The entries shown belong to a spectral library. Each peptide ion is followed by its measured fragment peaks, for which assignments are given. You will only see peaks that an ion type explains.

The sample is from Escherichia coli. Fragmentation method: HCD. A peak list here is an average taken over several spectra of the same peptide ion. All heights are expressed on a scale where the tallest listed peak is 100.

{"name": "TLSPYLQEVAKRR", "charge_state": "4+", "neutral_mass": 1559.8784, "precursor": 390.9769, "mz_values": [112.087,136.076,157.097,173.129,175.119,185.092,187.144,201.123,215.139,229.118,233.129,261.124,265.679,284.160,302.172,315.214,348.156,370.731,371.227,379.735,381.215,399.226,420.579,434.759,435.252,443.765,491.795,500.307,513.327,534.298,544.278,562.288,573.328,581.838,630.365], "intensity_values": [5,79,15,5,40,18,64,7,15,6,22,11,8,7,11,20,13,9,5,47,7,11,27,16,61,100,6,77,8,6,8,11,7,59,14], "ann": ["R-NH3 immonium","Y immonium","int(SP-CO)","int(LS-CO)","y1","int(SP)","a2","int(LS)","b2","int(EV)","int(PY-CO)","int(PY)","y4²⁺","b3-H2O","b3","y5²⁺","int(SPY)","y6-H2O²⁺","a4","y6²⁺","b4-H2O","b4","y10³⁺","y7-H2O²⁺","y7-NH3²⁺","y7²⁺","y8-NH3²⁺","y8²⁺","y4-NH3","a5","b5-H2O","b5","y9-NH3²⁺","y9²⁺","y10²⁺"]}
Posterior probability: 99%

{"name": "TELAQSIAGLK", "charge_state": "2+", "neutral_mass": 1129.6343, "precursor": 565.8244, "mz_values": [84.045,84.081,86.097,101.071,129.102,147.113,203.102,231.097,317.218,344.181,388.255,588.371,699.402,716.429,787.466,900.551], "intensity_values": [12,7,60,14,10,13,82,100,12,16,18,20,8,17,35,26], "ann": ["E-H2O immonium","K-NH3 immonium","L/I immonium","Q immonium","y1-H2O","y1","a2","b2","y3","b3","y4","y6","y7-NH3","y7","y8","y9"]}
Posterior probability: 99%